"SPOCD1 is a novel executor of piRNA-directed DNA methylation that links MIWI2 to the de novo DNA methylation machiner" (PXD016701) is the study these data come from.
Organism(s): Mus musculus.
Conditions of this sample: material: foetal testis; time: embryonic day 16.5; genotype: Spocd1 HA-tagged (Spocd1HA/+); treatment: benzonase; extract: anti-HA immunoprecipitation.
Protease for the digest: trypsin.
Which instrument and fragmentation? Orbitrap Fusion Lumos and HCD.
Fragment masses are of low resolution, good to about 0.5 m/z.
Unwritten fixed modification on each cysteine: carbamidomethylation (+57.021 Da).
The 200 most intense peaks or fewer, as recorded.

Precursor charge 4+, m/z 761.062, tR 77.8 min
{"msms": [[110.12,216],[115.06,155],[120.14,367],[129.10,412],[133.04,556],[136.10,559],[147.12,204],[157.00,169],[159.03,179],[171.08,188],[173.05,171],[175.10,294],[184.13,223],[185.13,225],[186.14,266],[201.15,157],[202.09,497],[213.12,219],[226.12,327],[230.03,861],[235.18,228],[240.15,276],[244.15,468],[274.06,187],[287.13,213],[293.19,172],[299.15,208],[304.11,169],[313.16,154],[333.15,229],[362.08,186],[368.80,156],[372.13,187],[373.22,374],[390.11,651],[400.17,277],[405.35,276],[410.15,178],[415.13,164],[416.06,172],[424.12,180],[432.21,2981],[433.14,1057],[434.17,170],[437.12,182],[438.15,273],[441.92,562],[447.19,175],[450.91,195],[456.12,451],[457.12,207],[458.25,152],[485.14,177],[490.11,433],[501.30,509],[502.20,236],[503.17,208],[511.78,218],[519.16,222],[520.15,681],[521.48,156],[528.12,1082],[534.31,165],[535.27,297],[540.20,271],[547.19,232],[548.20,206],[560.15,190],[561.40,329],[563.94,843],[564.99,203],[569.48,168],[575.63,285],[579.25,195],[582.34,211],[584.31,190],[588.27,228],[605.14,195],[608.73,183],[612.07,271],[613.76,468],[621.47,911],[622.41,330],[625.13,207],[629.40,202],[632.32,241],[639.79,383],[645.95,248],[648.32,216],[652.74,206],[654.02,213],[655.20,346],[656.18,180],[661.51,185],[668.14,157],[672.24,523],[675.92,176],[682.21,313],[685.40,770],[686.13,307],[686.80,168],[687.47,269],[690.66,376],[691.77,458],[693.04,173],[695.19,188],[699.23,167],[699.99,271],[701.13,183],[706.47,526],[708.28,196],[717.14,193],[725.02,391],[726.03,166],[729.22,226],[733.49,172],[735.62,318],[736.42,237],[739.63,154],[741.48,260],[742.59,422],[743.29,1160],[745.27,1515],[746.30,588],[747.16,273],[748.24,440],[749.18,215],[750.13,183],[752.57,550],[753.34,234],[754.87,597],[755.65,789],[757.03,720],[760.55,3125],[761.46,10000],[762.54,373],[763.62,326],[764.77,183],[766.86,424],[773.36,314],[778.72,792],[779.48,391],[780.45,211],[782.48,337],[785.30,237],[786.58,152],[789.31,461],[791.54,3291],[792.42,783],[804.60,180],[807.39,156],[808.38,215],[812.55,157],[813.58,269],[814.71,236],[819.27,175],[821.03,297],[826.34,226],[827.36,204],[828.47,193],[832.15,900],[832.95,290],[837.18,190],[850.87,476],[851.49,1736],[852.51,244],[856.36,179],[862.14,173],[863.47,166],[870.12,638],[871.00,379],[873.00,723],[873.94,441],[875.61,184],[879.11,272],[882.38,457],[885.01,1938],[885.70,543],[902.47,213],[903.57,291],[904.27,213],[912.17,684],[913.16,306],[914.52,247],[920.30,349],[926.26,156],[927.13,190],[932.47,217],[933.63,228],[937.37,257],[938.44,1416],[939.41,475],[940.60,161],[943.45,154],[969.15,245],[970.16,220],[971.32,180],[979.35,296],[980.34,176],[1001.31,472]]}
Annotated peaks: y14^2 (791.54), y3 (432.21), y24^3 (885.01), y23^3 (851.49), y6 (745.27), y25^3 (938.44), y13^2 (743.29), y14^3 (528.12), y3 13C (433.14), b2 (230.03), y15^2 (873.00), b3 (390.11), y6 13C (746.30), immonium Y (136.10), a2 (202.09), y7 (882.38), immonium F (120.14), y8 (979.35), y1 (175.10), y4 (547.19), y5 (648.32), immonium H (110.12), b6 (708.28), y8 13C (980.34), b8 (926.26)
Candidate sequences:
1) NDCTGCAFGGKEYPN[Deamidated]GADFPHPTDPCR	95%
Elemental formula: C127H181N37O45S3 | Calculated monoisotopic mass: 3040.2174 Da | Intensity explained: 26% | Bonds covered: 15 of 26 | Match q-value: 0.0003 | From protein: Kielin/chordin-like protein (Kcp, Q3U492) | Position in protein: 599-625 | Protein's organism: Mus musculus | Precursor neutral mass: 3040.219 Da | Stretches of unproven order: N1-D2, G5-C6, A7-F8, G9-E12, N15-F19, P25-C26